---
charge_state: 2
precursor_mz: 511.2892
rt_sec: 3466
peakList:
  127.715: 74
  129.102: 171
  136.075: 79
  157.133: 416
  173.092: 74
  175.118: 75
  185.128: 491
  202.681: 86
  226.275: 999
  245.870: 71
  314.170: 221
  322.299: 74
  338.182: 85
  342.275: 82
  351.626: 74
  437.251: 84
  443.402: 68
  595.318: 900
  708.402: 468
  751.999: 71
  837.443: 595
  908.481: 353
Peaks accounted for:
y5 595.318
y7 837.443
b2 185.128
y6 708.402
a2 157.133
y8 908.481
b3 314.170
y2 338.182
y3 437.251
imm(Y) 136.075
y1 175.118
Suggested sequence: LAELGTVYR - confident
PTMs: none
Calculated monoisotopic mass: 1020.5604 Da
Precursor mass error: +3.4 ppm
Bond coverage: 7 of 8
Protein: threonine--tRNA ligase (CHLRE_10g421600v5, A0A2K3D985)
Protein positions: 341-349
Protein's organism: Chlamydomonas reinhardtii
Order not fixed by the main ion series: G5-T6

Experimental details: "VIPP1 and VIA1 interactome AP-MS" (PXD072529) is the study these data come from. The study covers Synechocystis sp. PCC 6803 and Chlamydomonas reinhardtii. Recorded for this sample: extract: co-immunoprecipitation eluate, in-gel trypsin digest. The proteins underwent trypsin digestion. Ion dissociation was performed by HCD.